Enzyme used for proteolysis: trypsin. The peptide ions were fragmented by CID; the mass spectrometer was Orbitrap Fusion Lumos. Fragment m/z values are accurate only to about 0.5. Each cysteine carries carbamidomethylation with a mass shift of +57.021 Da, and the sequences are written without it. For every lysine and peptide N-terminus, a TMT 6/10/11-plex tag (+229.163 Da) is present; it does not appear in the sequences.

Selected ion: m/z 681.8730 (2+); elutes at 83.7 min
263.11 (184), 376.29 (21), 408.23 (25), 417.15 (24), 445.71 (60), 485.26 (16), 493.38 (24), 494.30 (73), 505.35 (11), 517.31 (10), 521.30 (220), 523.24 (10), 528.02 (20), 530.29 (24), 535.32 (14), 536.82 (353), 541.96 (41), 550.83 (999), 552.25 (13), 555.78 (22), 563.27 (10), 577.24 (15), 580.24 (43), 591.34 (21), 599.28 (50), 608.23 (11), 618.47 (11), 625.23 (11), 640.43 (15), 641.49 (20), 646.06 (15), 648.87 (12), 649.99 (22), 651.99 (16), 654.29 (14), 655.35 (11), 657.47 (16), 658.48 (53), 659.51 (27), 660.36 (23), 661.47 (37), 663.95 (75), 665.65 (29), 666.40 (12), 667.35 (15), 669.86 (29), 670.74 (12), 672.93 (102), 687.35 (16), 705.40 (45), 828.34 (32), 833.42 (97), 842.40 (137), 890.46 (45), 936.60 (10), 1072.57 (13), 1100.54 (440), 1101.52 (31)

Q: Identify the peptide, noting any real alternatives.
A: GPHPSQGPIPF
How sure: 99%

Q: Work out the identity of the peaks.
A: 263.11: y(2); 376.29: y(3); 445.71: b(7)²⁺; 493.38: a(3); 521.30: b(3); 530.29: y(5); 550.83: b(9)²⁺; 599.28: b(10)²⁺; 658.48: y(6); 659.51: y(6)+i; 672.93: precursor-H2O²⁺; 705.40: b(5); 833.42: b(6); 842.40: y(8); 890.46: b(7); 1100.54: b(9); 1101.52: b(9)+i

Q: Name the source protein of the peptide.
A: pre-mRNA 3' end processing protein WDR33 (WDR33, Q9C0J8), residues 892 to 902.